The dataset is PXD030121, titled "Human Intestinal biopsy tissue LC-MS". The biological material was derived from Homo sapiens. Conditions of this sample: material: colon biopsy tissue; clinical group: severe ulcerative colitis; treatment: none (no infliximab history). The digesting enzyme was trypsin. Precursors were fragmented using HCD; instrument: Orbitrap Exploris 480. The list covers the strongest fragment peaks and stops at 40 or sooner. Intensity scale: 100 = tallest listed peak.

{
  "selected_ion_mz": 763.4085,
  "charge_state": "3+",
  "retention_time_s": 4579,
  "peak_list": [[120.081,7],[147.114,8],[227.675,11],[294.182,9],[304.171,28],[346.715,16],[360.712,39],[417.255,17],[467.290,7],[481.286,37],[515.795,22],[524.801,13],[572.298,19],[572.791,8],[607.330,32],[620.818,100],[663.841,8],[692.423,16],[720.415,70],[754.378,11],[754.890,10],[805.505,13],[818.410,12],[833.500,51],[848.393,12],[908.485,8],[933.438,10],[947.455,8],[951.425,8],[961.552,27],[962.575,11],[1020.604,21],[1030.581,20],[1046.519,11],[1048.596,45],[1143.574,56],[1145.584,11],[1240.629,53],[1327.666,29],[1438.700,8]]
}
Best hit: RIHEAIIQSPPIDYFDVFK
Confidence in the match: confident
Also possible: n/a
Mods: none
Chemical formula: C108H162N26O29
Monoisotopic mass: 2287.2001 Da
Intensity explained: 86%
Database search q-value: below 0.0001
Protein: Damage-control phosphatase ARMT1 (ARMT1, Q9H993)
Protein positions: 123-141
Taxon: Homo sapiens
Order not shown by the fragments: R1-A5, Y14-V17
What each peak is:
147.114 y1
294.182 y2
818.410 y6
933.438 y7
1046.519 y8
1143.574 y9
572.298 y9^2
1240.629 y10
620.818 y10^2
1327.666 y11
607.330 b5
304.171 b5^2
720.415 b6
360.712 b6^2
833.500 b7
417.255 b7^2
961.552 b8
481.286 b8^2
1048.596 b9
524.801 b9^2
1438.700 y12-NH3
1030.581 b9-H2O
515.795 b9-H2O^2
692.423 a6
805.505 a7
1020.604 a9
120.081 F immonium